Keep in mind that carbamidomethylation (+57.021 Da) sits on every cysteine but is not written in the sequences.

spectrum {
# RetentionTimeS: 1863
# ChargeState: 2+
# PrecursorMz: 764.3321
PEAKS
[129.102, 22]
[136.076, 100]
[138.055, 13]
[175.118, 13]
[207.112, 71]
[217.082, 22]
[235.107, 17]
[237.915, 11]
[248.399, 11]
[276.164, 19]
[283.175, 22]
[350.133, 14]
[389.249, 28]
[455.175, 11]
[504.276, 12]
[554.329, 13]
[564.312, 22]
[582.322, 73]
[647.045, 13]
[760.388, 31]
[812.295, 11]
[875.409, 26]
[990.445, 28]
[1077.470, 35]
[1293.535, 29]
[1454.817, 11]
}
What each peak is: {"imm(Y)": 136.076, "y1": 175.118, "a2": 207.112, "internal DT": 217.082, "b2": 235.107, "y2": 276.164, "b3": 350.133, "y3": 389.249, "y4": 504.276, "y6": 760.388, "y7": 875.409, "y8": 990.445, "y9": 1077.470, "y11": 1293.535}
Best candidate: AYDTSDDQQDITR [99%]
Mods: none; Molecular formula: C61H94N18O28; Theoretical neutral mass: 1526.6485 Da; Share of listed intensity explained: 66%; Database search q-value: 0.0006; Neutral mass: 1526.650 Da; Specificity: one end was not made by the enzyme; Order taken from the database: A1-Y2

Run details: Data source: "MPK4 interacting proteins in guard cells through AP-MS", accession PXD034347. The sample is from Arabidopsis thaliana. For digestion, trypsin was used. Instrument = Q Exactive; fragmentation = HCD.